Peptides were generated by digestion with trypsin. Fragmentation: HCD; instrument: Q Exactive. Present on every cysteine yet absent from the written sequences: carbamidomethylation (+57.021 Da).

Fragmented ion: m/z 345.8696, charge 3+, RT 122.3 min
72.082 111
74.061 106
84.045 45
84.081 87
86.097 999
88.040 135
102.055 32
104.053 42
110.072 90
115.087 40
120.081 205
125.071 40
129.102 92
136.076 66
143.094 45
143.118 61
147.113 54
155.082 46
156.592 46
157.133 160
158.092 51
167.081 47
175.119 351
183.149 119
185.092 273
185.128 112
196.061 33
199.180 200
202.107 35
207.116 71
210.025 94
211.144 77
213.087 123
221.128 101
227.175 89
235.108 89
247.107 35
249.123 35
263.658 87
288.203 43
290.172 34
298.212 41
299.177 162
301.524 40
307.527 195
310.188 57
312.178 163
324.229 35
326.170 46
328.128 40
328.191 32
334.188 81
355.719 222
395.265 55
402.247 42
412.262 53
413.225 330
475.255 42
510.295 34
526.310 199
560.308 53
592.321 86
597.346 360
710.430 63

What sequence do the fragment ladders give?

With a charge of 3+, the precursor at m/z 345.8696 amounts to 1034.587 Da as a neutral molecule.

The y ladder begins at 19.018 (water plus a proton) and is read from the C-terminus:
y1 175.119: +156.101 = R
y2 312.178: +137.059 = H
y3 413.225: +101.047 = T
y4 526.310: +113.085 = L/I
y5 597.346: +71.036 = A
y6 710.430: +113.084 = L/I
Step from the final y ion to the whole peptide (MH+): 325.16 = unidentified residues

For the b series, read from the N-terminus and start from a proton (1.007):
b2 213.087: +212.080 = possibly D + P
b3 326.170: +113.083 = L/I
b5 510.295: +184.125 = possibly A + L/I

From these steps alone: (212.080 Da)LLALTHR. Any L could be I.

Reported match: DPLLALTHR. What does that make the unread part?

- DP: calculated 212.080, observed 212.080
Calculated mass 1034.587 Da; observed 1034.587 Da.

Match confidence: firm
Peak labels:
imm T	74.061
imm L/I	86.097
a1	88.040
imm H	110.072
y2++	156.592
int(LA-CO)	157.133
y1-NH3	158.092
y1	175.119
int(PL-CO)	183.149
a2	185.092
int(LA)	185.128
int(LL-CO)	199.180
y3++	207.116
int(PL)	211.144
b2	213.087
int(LL)	227.175
y4++	263.658
y5-H2O++	290.172
int(LLA)	298.212
y5++	299.177
y8+++	307.527
y2	312.178
int(PLL)	324.229
b3	326.170
y6++	355.719
int(PLLA)	395.265
y7++	412.262
y3	413.225
b5	510.295
y4	526.310
y5	597.346
y6	710.430